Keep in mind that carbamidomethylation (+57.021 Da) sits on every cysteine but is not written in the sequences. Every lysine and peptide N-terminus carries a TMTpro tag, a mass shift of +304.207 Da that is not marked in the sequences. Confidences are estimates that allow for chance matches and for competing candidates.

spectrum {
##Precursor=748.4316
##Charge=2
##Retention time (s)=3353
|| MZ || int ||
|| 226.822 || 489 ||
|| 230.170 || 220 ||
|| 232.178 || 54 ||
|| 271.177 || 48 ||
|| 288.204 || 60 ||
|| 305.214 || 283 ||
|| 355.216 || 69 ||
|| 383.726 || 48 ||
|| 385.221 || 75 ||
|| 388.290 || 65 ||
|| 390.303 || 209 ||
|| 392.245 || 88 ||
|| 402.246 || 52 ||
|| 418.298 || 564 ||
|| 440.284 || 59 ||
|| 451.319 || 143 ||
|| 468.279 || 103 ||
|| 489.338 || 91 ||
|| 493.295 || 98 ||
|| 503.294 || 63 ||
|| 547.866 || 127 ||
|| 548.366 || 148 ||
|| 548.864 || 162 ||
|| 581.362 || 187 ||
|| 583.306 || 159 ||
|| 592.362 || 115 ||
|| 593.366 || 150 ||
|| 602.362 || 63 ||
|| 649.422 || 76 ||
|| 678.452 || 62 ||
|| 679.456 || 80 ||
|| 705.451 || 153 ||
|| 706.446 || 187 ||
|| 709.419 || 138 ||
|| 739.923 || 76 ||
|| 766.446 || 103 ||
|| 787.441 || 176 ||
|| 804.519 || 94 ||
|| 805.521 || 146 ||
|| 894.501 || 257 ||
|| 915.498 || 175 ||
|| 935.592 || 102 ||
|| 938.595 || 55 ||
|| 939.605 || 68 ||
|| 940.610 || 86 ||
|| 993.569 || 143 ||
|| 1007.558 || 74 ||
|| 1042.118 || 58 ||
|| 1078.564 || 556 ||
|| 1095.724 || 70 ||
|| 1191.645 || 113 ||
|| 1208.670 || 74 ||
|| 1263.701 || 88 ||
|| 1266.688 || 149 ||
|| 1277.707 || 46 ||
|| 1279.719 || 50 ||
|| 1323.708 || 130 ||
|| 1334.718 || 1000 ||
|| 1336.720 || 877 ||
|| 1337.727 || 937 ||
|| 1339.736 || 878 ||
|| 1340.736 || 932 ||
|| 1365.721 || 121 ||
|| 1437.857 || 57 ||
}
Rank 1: LYQGQVTNLR (prob. 65%) or IYQGQVTNLR (prob. 35%)
Mass alone cannot separate the I and L versions.
Observed mass: 1494.849 Da
Peak annotations for the first candidate:
288.204: y2
402.246: y3
503.294: y4
602.362: y5
787.441: y7
915.498: y8
1078.564: y9
418.298: b1
581.362: b2
709.419: b3
766.446: b4
894.501: b5
993.569: b6
1208.670: b8
271.177: y2-17
385.221: y3-17
390.303: a1
739.923: p-17^2
305.214: whole tag

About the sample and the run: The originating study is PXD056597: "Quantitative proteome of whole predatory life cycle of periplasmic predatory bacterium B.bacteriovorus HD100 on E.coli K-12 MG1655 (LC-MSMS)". The sample was obtained from Bdellovibrio bacteriovorus HD100. Conditions of this sample: strain: HD100 and K-12 MG1655; material: cell pellet; genotype: wild type; medium: Ca/HEPES buffer. Protease: trypsin. The peptides were measured on Orbitrap Fusion Lumos.